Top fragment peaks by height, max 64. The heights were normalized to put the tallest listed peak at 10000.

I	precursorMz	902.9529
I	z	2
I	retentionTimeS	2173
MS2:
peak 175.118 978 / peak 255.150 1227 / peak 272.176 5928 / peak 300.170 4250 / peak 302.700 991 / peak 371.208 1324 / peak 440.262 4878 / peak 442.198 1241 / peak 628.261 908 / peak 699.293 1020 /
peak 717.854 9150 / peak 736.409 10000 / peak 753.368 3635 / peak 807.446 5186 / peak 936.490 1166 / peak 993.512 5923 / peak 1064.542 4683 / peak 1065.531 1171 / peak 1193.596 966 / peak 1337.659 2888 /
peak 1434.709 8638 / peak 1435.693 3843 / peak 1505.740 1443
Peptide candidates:
#1 WLAPGSEAGEAPAQPAPR	firm, 99%
PTMs: none | Molecular formula: C80H121N23O25 | Precursor error: +0.5 ppm | Observed mass: 1803.891 Da | Order taken from the database: W1-L2, G5-S6, P12-Q14, P15-A16
Ions assigned: y7 = 736.409 | y15^2 = 717.854 | y15 = 1434.709 | y2 = 272.176 | y10 = 993.512 | y8 = 807.446 | y4 = 440.262 | y11 = 1064.542 | b2 = 300.170 | y16^2 = 753.368 | y14 = 1337.659 | y16 = 1505.740 | b3 = 371.208 | y2-NH3 = 255.150 | y9 = 936.490 | y1 = 175.118 | y12 = 1193.596

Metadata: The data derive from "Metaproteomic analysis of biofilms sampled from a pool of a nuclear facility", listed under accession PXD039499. Sample details: organism: biofilm bacterial community (Sphingomonas, Caulobacter, Acidovorax); material: biofilm scraped from pool wall; setting: storage pool for radioactive materials in a nuclear facility. The peptides result from digestion with trypsin. These spectra were measured on Q Exactive HF.